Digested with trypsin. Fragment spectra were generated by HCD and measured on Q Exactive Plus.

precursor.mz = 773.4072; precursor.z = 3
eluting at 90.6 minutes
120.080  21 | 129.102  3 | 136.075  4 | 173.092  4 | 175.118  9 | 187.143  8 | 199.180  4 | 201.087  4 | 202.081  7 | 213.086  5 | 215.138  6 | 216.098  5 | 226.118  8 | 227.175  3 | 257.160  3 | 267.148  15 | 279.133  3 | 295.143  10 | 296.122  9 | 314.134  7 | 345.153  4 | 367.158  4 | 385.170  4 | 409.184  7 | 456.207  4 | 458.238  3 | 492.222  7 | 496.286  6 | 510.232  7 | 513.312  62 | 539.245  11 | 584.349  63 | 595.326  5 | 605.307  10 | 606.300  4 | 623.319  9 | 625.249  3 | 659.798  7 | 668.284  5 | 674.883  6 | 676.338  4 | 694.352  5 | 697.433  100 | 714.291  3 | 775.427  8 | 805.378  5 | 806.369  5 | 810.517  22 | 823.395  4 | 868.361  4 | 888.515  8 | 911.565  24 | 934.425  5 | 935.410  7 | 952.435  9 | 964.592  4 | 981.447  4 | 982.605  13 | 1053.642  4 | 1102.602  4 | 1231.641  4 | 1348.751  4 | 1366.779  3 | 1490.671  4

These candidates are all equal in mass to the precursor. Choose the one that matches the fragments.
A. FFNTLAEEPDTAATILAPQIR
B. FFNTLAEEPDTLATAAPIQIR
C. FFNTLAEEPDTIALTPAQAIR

A, which is FFNTLAEEPDTAATILAPQIR.

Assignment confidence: high, 99%
Marked peaks: 120.080: immonium F | 173.092: int. TA | 175.118: y1 | 187.143: int. TL-CO | 199.180: int. IL-CO | 201.087: int. AE | 213.086: int. PD | 215.138: int. TL | 216.098: int. NT | 226.118: int. PQ | 227.175: int. IL | 257.160: y4^2 | 267.148: a2 | 295.143: b2 | 296.122: int. PDT-H2O | 314.134: int. PDT | 385.170: int. PDTA | 409.184: b3 | 456.207: int. PDTAA | 492.222: b4-H2O | 496.286: y4-NH3 | 510.232: b4 | 513.312: y4 | 584.349: y5 | 595.326: a5 | 605.307: b5-H2O | 623.319: b5 | 674.883: y13-H2O^2 | 676.338: b6-H2O | 694.352: b6 | 697.433: y6 | 805.378: b7-H2O | 806.369: b7-NH3 | 810.517: y7 | 823.395: b7 | 911.565: y8 | 934.425: b8-H2O | 935.410: b8-NH3 | 952.435: b8 | 964.592: y9-H2O | 982.605: y9 | 1053.642: y10 | 1348.751: y13-H2O | 1490.671: b14-H2O